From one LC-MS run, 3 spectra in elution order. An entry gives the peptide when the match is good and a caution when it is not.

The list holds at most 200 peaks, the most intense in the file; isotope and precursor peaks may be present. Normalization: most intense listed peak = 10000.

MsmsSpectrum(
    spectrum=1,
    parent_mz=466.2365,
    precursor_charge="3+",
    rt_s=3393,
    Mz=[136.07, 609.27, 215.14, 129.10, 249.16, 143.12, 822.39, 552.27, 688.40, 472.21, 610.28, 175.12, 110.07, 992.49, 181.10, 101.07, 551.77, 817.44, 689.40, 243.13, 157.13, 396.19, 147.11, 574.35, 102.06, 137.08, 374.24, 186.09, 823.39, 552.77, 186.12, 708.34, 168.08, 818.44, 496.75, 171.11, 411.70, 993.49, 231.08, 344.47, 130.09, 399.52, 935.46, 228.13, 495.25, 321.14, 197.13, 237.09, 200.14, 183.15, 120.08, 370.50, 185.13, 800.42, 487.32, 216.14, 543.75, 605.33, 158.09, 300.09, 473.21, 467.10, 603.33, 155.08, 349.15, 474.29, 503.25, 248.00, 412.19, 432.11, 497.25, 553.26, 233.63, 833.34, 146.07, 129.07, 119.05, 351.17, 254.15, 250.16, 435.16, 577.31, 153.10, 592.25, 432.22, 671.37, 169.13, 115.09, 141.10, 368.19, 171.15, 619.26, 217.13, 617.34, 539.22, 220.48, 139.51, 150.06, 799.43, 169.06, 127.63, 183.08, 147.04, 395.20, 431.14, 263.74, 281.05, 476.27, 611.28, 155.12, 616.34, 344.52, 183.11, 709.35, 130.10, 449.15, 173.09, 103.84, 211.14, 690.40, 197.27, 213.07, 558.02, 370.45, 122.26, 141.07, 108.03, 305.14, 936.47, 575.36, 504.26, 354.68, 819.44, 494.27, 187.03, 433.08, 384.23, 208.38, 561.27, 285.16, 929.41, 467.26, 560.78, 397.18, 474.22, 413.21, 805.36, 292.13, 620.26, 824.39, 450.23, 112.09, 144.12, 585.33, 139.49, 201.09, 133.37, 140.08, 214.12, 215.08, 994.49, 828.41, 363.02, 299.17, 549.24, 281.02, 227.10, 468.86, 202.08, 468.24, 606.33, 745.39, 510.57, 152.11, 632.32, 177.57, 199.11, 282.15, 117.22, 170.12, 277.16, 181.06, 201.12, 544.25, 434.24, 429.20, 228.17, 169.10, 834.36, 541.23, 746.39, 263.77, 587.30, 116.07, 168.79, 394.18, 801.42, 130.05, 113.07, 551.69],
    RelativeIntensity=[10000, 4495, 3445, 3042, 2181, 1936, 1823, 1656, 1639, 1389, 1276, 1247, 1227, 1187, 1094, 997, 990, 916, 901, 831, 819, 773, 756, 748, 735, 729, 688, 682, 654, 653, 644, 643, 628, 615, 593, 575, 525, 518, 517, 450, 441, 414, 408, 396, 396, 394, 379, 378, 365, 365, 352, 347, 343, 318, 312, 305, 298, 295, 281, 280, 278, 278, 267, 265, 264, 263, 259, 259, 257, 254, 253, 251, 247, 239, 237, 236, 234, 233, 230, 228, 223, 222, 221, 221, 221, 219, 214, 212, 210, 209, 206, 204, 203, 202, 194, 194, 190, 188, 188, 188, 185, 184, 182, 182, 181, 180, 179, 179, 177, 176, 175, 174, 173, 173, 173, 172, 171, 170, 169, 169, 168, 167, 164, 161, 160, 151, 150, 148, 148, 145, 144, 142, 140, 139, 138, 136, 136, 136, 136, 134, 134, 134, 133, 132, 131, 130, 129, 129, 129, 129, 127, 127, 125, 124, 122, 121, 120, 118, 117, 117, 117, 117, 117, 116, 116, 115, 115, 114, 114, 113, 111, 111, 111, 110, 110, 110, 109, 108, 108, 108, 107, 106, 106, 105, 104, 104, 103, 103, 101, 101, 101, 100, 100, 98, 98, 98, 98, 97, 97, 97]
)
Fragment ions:
* 101.07 = imm(Q)
* 102.06 = imm(E)
* 110.07 = imm(H)
* 112.09 = imm(R-NH3)
* 136.07 = imm(Y)
* 137.08 = imm(Y) isotope
* 141.07 = internal N[-17.0265]A-CO
* 143.12 = internal GI-CO
* 144.12 = internal GI-CO isotope
* 158.09 = y1-NH3
* 169.06 = internal N[-17.0265]A
* 171.11 = internal GI
* 173.09 = internal AE-CO
* 175.12 = y1
* 183.08 = internal AE-H2O
* 186.09 = internal QG
* 186.12 = internal NV-CO
* 200.14 = internal IN-CO
* 201.09 = internal AE
* 214.12 = internal NV
* 228.13 = internal IN
* 249.16 = a2
* 250.16 = a2 isotope
* 277.16 = b2
* 285.16 = internal GIN
* 292.13 = internal YQ
* 299.17 = internal QGI
* 305.14 = y5++
* 349.15 = internal YQG
* 354.68 = y6++
* 384.23 = internal GINV
* 411.70 = y7++
* 412.19 = y7++ isotope
* 413.21 = internal QGIN
* 435.16 = internal HN[-17.0265]AE
* 468.24 = y8++
* 472.21 = y4
* 473.21 = y4 isotope
* 474.22 = y4 2nd isotope
* 496.75 = y9++
* 497.25 = y9++ isotope
* 551.77 = y10-H2O++
* 552.27 = y10-NH3++
* 552.77 = y10-NH3++ isotope
* 553.26 = y10-NH3++ 2nd isotope
* 560.78 = y10++
* 561.27 = y10++ isotope
* 592.25 = y5-NH3
* 609.27 = y5
* 610.28 = y5 isotope
* 611.28 = y5 2nd isotope
* 708.34 = y6
* 709.35 = y6 isotope
* 805.36 = y7-NH3
* 822.39 = y7
* 823.39 = y7 isotope
* 824.39 = y7 2nd isotope
* 935.46 = y8
* 936.47 = y8 isotope
* 992.49 = y9
* 993.49 = y9 isotope
* 994.49 = y9 2nd isotope
Call: LYQGINVHN[-17.0265]AER - 0.70

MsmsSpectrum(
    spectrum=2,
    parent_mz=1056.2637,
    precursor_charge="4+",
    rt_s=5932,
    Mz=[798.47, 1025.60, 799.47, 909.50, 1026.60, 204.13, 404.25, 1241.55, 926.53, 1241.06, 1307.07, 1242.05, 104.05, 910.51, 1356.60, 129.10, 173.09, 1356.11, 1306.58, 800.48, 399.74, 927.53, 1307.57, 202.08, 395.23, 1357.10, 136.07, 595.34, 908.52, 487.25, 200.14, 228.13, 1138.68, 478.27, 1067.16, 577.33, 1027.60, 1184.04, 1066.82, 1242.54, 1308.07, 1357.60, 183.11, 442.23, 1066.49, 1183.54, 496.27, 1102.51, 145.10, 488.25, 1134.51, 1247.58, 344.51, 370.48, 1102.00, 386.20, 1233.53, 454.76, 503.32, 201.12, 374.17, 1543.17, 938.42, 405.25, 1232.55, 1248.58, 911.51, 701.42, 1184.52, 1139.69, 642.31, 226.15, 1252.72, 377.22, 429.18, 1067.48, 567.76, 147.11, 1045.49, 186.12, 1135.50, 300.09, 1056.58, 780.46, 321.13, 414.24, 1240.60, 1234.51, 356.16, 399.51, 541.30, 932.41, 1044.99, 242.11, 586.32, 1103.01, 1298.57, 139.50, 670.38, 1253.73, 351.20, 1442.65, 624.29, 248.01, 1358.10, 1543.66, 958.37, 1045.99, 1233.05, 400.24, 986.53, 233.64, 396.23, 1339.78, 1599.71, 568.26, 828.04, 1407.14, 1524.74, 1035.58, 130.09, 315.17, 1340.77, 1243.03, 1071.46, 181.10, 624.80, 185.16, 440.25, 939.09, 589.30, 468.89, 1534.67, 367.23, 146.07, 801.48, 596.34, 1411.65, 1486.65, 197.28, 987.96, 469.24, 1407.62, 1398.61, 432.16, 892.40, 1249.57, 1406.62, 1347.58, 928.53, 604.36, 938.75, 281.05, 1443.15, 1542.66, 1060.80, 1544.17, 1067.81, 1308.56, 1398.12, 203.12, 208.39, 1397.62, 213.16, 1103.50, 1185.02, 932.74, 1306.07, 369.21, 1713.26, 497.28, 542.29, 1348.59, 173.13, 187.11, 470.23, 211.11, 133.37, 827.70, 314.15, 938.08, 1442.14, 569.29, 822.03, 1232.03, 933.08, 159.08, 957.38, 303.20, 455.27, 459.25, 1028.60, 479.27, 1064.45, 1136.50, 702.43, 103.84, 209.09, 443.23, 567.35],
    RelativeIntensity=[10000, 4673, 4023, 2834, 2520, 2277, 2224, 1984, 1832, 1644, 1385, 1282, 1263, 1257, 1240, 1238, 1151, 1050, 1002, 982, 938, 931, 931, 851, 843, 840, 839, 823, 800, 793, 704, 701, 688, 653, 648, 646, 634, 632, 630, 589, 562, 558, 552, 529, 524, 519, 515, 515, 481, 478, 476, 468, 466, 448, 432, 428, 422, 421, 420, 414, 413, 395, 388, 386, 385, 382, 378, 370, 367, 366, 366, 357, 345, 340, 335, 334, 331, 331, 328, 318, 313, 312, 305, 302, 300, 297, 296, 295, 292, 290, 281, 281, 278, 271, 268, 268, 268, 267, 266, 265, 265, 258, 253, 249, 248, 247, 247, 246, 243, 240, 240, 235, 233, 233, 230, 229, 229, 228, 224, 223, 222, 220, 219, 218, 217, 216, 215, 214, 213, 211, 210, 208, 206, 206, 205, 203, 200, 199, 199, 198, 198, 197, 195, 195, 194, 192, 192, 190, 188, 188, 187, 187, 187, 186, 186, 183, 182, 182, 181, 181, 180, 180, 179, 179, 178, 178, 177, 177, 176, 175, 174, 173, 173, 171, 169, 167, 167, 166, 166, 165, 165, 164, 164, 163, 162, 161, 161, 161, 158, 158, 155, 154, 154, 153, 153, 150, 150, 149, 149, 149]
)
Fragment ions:
* 104.05 = imm(M)
* 129.10 = y1-H2O
* 130.09 = y1-NH3
* 136.07 = imm(Y)
* 145.10 = internal TA-CO
* 147.11 = y1
* 159.08 = internal AS
* 173.09 = internal TA
* 173.13 = internal VT-CO
* 183.11 = internal VT-H2O
* 185.16 = internal IV-CO
* 186.12 = y2-H2O
* 187.11 = y2-NH3
* 200.14 = internal NI-CO
* 201.12 = internal VT
* 202.08 = internal SN
* 204.13 = y2
* 213.16 = internal IV
* 226.15 = b2
* 228.13 = internal NI
* 303.20 = y3
* 315.17 = internal SNI
* 374.17 = internal TASN
* 386.20 = internal ASNI
* 395.23 = internal PPTV
* 396.23 = internal PPTV isotope
* 399.74 = y8++
* 400.24 = y8++ isotope
* 404.25 = y4
* 405.25 = y4 isotope
* 414.24 = a4
* 442.23 = b4
* 443.23 = b4 isotope
* 454.76 = y9-H2O++
* 455.27 = y9-H2O++ isotope
* 496.27 = internal PPTVT
* 497.28 = internal PPTVT isotope
* 503.32 = y5
* 567.76 = b11++
* 568.26 = b11++ isotope
* 595.34 = internal PPTVTV
* 596.34 = internal PPTVTV isotope
* 604.36 = y6
* 624.29 = b12++
* 624.80 = b12++ isotope
* 642.31 = b6
* 670.38 = y13++
* 701.42 = y7
* 702.43 = y7 isotope
* 780.46 = y8-H2O
* 798.47 = y8
* 799.47 = y8 isotope
* 800.48 = y8 2nd isotope
* 801.48 = y8 3rd isotope
* 827.70 = b22+++
* 828.04 = b22+++ isotope
* 892.40 = b8
* 908.52 = y9-H2O
* 909.50 = y9-NH3
* 910.51 = y9-NH3 isotope
* 911.51 = y9-NH3 2nd isotope
* 926.53 = y9
* 927.53 = y9 isotope
* 938.08 = b25+++
* 938.42 = b25+++ isotope
* 938.75 = b25+++ 2nd isotope
* 987.96 = b18++
* 1025.60 = y10
* 1026.60 = y10 isotope
* 1027.60 = y10 2nd isotope
* 1028.60 = y10 3rd isotope
* 1044.99 = b19++
* 1045.49 = b19++ isotope
* 1045.99 = b19++ 2nd isotope
* 1066.49 = b29+++
* 1066.82 = b29+++ isotope
* 1067.16 = b29+++ 2nd isotope
* 1067.48 = b29+++ 3rd isotope
* 1102.00 = b20++
* 1102.51 = b20++ isotope
* 1103.01 = b20++ 2nd isotope
* 1134.51 = b11
* 1135.50 = b11 isotope
* 1136.50 = b11 2nd isotope
* 1138.68 = y11
* 1183.54 = b21++
* 1184.04 = b21++ isotope
* 1232.03 = b22-H2O++
* 1232.55 = b22-NH3++
* 1233.05 = b22-NH3++ isotope
* 1241.06 = b22++
* 1241.55 = b22++ isotope
* 1242.05 = b22++ 2nd isotope
* 1242.54 = b22++ 3rd isotope
* 1247.58 = b12
* 1248.58 = b12 isotope
* 1252.72 = y12
* 1253.73 = y12 isotope
* 1306.58 = b23++
* 1307.07 = b23++ isotope
* 1307.57 = b23++ 2nd isotope
* 1308.07 = b23++ 3rd isotope
* 1347.58 = b24-NH3++
* 1356.11 = b24++
* 1356.60 = b24++ isotope
* 1357.10 = b24++ 2nd isotope
* 1357.60 = b24++ 3rd isotope
* 1397.62 = b25-H2O++
* 1398.12 = b25-H2O++ isotope
* 1398.61 = b25-H2O++ 2nd isotope
* 1406.62 = b25++
* 1442.14 = b26++
* 1442.65 = b26++ isotope
* 1443.15 = b26++ 2nd isotope
* 1542.66 = b28++
* 1543.17 = b28++ isotope
* 1543.66 = b28++ 2nd isotope
* 1544.17 = b28++ 3rd isotope
Call: KPTDAESYGNAIYIAN[+0.9840]HQNNYDMVTASNIVQPPTVTVGK - 0.65; alternatively KPTDAESYGNAIYIANHQN[+0.9840]NYDMVTASNIVQPPTVTVGK - 0.10; alternatively KPTDAESYGNAIYIANHQ[+0.9840]NNYDMVTASNIVQPPTVTVGK - 0.05
The fragments leave the site open.

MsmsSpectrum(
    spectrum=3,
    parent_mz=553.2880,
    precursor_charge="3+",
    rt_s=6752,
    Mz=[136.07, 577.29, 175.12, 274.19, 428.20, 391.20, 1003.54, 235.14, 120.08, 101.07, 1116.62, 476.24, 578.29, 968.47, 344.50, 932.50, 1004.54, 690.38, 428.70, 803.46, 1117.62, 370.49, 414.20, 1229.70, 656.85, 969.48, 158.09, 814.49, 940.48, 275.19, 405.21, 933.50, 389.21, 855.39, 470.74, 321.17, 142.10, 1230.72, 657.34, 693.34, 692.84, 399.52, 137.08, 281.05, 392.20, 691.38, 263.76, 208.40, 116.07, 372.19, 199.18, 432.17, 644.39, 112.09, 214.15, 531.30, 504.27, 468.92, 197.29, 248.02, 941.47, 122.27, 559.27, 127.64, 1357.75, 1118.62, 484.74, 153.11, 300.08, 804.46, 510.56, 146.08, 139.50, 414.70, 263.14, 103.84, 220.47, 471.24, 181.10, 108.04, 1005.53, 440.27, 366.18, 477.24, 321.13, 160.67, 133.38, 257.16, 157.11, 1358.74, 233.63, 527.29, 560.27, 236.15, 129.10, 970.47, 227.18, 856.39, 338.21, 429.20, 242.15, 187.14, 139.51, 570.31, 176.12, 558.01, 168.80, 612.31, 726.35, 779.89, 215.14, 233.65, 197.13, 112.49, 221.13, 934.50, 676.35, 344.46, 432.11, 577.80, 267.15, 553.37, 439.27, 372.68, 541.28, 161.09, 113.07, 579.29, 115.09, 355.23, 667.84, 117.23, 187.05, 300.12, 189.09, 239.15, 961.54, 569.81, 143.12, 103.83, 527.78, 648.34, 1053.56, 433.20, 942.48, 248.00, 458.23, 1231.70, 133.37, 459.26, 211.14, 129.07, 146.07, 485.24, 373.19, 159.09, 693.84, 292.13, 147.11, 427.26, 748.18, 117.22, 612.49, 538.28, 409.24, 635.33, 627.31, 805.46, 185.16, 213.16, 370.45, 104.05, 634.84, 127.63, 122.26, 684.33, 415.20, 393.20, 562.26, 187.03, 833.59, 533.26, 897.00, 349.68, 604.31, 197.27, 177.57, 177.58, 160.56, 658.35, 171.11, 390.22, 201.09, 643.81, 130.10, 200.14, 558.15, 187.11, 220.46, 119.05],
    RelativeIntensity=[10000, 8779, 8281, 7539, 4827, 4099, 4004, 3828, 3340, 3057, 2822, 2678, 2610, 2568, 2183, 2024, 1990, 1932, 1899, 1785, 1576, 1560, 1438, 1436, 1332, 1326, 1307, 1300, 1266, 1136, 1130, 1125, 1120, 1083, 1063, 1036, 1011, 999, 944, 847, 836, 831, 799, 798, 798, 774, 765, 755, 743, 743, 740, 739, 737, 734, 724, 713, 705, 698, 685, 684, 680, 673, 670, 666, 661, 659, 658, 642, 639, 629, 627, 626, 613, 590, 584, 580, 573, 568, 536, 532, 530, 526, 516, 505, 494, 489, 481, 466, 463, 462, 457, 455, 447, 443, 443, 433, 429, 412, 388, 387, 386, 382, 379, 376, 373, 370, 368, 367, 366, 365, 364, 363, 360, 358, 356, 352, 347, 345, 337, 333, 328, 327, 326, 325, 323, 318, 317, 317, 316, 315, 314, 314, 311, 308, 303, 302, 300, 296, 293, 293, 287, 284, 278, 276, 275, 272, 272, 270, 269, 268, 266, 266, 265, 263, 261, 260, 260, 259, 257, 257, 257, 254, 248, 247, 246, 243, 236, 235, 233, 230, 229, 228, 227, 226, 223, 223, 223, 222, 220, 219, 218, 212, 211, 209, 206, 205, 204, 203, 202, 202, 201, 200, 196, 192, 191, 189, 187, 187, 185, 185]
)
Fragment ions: no assignments
Call: unassigned

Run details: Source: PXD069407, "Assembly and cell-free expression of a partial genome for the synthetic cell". Sample conditions: material: cell-free expression reaction (PURE system); time: 16 h at 37 °C; extract: tryptic digest. Enzyme used for proteolysis: trypsin. Analysis was carried out on Q Exactive.